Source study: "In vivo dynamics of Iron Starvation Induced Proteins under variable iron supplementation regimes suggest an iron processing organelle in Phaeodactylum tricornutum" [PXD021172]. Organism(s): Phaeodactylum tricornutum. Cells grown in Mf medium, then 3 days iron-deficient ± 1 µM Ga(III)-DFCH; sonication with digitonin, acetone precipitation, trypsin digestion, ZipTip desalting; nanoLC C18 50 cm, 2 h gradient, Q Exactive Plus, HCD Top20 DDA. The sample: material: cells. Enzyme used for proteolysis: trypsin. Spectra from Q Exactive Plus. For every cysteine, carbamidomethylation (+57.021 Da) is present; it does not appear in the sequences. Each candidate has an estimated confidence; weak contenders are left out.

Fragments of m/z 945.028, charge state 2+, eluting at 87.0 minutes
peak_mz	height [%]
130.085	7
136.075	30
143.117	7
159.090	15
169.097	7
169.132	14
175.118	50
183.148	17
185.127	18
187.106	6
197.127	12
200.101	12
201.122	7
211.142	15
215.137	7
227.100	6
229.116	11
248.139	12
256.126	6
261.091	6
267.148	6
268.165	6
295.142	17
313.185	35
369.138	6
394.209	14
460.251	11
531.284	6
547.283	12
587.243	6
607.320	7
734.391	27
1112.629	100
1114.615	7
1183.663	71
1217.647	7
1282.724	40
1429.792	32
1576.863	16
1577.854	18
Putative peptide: LAQFFVAPLLLESAVDR (confidence 99%)
PTMs: none; Calculated mass: 1888.0458 Da; Share of listed intensity explained: 71%; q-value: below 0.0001; Protein: Uncharacterized protein (PHATRDRAFT_47929, B7G5D9); Location: 255-271; Observed mass: 1888.041 Da; Stretches of unproven order: L1-A2, P8-E12, A14-D16
Fragment annotation:
ion	m/z
y10+	1112.629
y11+	1183.663
y1+	175.118
y12+	1282.724
b3+	313.185
b13+	1429.792
b2+	185.127
y14+ isotope	1577.854
int FF	295.142
int PL-CO	183.148
y14+	1576.863
int PL	211.142
int FFV	394.209
int AQ	200.101
y5+	547.283
b4+	460.251
b5+	607.320
int AP	169.097
int FF-CO	267.148
int VAP	268.165